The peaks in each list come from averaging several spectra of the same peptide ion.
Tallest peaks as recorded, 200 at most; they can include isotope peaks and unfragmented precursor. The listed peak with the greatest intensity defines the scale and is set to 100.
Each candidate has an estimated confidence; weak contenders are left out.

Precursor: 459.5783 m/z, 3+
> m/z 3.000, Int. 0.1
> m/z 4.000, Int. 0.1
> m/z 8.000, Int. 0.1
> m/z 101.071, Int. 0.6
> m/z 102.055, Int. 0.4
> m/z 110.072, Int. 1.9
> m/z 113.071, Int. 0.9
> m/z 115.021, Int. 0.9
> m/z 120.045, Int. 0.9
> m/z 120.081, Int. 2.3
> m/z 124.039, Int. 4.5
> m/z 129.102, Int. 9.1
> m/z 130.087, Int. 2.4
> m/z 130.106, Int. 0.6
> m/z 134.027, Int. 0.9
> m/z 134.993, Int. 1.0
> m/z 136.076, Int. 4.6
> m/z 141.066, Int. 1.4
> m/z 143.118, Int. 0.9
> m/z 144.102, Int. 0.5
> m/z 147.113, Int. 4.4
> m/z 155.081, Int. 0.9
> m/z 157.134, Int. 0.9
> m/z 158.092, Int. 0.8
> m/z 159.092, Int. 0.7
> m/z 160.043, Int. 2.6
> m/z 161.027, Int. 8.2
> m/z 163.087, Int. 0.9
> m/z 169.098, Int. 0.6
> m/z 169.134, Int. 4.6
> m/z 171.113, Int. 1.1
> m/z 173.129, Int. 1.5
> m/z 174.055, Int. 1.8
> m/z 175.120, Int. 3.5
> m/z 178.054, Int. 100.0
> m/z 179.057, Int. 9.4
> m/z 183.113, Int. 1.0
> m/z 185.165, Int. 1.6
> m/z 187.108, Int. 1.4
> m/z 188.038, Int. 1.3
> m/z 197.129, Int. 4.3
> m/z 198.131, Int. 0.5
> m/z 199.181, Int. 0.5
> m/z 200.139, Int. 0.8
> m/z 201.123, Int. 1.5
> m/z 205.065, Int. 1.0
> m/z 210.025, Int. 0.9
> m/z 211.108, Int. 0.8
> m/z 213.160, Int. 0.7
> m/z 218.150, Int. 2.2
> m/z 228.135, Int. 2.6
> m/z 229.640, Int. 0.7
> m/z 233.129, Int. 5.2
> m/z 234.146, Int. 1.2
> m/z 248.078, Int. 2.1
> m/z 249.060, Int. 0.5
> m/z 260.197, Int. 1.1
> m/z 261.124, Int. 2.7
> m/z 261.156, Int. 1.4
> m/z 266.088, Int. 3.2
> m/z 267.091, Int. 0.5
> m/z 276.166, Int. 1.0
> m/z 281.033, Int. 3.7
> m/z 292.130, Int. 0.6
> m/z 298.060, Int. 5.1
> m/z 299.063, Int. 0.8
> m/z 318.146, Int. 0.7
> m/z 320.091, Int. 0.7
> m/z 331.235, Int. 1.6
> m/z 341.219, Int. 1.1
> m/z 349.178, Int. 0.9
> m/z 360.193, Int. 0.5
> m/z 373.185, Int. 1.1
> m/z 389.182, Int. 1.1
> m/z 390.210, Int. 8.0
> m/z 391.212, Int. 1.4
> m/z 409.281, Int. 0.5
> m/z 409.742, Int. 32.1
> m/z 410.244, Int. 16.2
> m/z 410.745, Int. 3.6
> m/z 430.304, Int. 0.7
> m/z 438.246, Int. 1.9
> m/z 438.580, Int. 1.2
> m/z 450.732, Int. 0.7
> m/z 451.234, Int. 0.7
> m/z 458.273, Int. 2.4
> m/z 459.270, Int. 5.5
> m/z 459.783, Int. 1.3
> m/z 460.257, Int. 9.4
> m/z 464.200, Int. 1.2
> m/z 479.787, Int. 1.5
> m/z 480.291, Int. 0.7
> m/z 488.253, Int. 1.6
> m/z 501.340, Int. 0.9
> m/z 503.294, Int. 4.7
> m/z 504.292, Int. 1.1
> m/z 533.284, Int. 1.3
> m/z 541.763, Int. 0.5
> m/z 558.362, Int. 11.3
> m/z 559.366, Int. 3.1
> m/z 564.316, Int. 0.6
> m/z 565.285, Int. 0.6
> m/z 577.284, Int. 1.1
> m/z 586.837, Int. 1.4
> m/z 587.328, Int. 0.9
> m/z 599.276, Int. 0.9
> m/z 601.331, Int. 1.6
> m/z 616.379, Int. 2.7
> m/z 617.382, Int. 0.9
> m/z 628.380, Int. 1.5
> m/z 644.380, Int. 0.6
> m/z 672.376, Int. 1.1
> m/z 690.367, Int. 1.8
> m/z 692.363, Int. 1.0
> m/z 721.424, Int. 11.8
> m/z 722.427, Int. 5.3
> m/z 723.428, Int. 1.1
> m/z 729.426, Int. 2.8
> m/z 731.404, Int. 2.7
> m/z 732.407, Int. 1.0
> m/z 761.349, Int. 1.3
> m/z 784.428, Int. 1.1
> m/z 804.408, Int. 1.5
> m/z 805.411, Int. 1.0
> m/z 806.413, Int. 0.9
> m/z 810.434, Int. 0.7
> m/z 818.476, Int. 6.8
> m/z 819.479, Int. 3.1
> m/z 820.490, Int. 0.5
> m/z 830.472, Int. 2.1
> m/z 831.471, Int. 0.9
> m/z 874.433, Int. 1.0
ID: GM(+15.99)DVKVDLINTR
Match confidence: 90%
Molecular formula: C57H101N17O20S
Backbone bonds with an ion: 10 of 11
Source protein: Soluble pyridine nucleotide transhydrogenase (sthA, P27306)
Position in protein: 197-208
Organism: Escherichia coli
Order taken from the database: G1-M2
Ion assignments:
ion	m/z
y1	175.120
y2	276.166
y3	390.210
y4	503.294
y5	616.379
y6	731.404
y7	830.472
y8++	479.787
y10++	586.837
b2	205.065
b3	320.091
b7	761.349
b8	874.433
y1-NH3	158.092
y3-NH3	373.185
b2-CH4SO	141.066
b8-CH4SO	810.434
parent-CH4SO+++	438.246
y3 iso1	391.212
parent-CH4SO+++ iso1	438.580
y8++ iso1	480.291
y4 iso1	504.292
y5 iso1	617.382
y6 iso1	732.407
y7 iso1	831.471

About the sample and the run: Sample organism: Escherichia coli. The fragmentation method was HCD.